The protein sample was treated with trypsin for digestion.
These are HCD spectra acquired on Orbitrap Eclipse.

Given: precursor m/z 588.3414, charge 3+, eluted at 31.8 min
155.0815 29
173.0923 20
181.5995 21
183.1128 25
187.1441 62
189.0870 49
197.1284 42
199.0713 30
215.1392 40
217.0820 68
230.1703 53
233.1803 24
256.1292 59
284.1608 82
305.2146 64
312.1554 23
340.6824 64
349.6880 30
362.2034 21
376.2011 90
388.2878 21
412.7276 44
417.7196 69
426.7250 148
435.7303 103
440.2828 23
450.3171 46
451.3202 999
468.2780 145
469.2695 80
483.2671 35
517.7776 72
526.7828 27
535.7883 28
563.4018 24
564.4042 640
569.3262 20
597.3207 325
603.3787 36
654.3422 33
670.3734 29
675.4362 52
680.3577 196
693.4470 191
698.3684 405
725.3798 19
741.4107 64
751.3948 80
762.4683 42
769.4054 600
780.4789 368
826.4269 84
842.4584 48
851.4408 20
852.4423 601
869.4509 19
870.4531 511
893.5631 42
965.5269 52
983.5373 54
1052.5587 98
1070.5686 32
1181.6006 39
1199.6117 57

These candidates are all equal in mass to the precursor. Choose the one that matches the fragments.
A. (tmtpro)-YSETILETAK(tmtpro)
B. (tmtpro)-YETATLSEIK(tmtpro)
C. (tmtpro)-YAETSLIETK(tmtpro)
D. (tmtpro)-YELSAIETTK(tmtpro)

(tmtpro)-YETATLSEIK(tmtpro) (B).

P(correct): 99%
Fragment annotation:
* 451.3202 = y1
* 564.4042 = y2
* 852.4423 = b5-H2O
* 769.4054 = b4
* 870.4531 = b5
* 698.3684 = b3
* 780.4789 = y4
* 597.3207 = b2
* 680.3577 = b3-H2O
* 693.4470 = y3
* 468.2780 = b1
* 1052.5587 = b7-H2O
* 751.3948 = b4-H2O
* 217.0820 = int(SE)
* 305.2146 = tag ion
* 741.4107 = a4
* 187.1441 = int(TL-CO)
* 1199.6117 = b8
* 983.5373 = b6
* 675.4362 = y3-H2O
* 965.5269 = b6-H2O
* 189.0870 = int(SE-CO)
* 842.4584 = a5
* 893.5631 = y5
* 197.1284 = int(TL-H2O)
* 762.4683 = y4-H2O
* 215.1392 = int(TL)
* 1181.6006 = b8-H2O
* 1070.5686 = b7
* 199.0713 = int(SE-H2O)
* 670.3734 = a3
* 155.0815 = int(TA-H2O)
* 440.2828 = a1
* 569.3262 = a2
* 173.0923 = int(TA)